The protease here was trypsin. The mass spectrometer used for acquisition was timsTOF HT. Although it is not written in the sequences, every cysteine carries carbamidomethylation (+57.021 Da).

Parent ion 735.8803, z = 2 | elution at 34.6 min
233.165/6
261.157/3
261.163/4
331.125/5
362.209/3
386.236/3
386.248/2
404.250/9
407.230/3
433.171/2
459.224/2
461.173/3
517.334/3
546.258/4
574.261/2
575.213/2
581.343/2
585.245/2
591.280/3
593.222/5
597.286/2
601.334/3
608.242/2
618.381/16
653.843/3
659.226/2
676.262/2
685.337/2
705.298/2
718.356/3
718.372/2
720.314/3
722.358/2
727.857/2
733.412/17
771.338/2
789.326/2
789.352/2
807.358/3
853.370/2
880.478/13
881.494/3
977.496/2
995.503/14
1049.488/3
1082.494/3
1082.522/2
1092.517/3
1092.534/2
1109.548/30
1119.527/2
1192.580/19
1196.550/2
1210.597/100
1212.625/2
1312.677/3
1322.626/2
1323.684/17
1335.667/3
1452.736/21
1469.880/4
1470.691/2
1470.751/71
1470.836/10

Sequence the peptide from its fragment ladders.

The precursor ion at m/z 735.8803 carries charge 2+, so its neutral mass is 1469.746 Da.

From the C-terminus, the y series, with water plus one proton (19.018) as its origin:
y 404.250: +385.232 = an open gap
y 517.334: +113.084 = L/I
y 618.381: +101.047 = T
y 733.412: +115.031 = D
y 880.478: +147.066 = F
y 995.503: +115.025 = D
y 1109.548: +114.045 = N
y 1210.597: +101.049 = T
y 1323.684: +113.087 = L/I
Mass difference, last y ion to MH+: 147.07 = F

b ions in order from the N-terminus, measured from a proton (1.007):
b2 261.157: +260.150 = a gap that could be F + L/I
b3 362.209: +101.052 = T
b5 591.280: +229.071 = a gap that could be D + N
b7 853.370: +262.090 = a gap that could be D + F, or M + M
b 1196.550: +343.180 = an open gap
Whole peptide (MH+, less water) minus the last b ion: 256.19 = a mass that would fit K + K

The complement of y 404.250 lies 129.04 from b 1196.550: E

Result: FLTNDFDTLE(256.19 Da), incomplete where a mass is shown. I and L are not distinguished.

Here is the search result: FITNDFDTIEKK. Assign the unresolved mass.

Gap 256.19 -> KK (256.190)
The peptide's calculated mass is 1469.740 Da.

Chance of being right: 0.99
Ion assignments:
233.165  a2
261.157  b2
331.125  int TND
362.209  b3
386.236  y3-H2O
404.250  y3
459.224  b4-NH3
517.334  y4
591.280  b5
597.286  y10-NH3^2
618.381  y5
733.412  y6
853.370  b7
880.478  y7
977.496  y8-H2O
995.503  y8
1049.488  b9-H2O
1092.517  y9-NH3
1109.548  y9
1192.580  y10-H2O
1196.550  b10
1210.597  y10
1323.684  y11
1470.751  precursor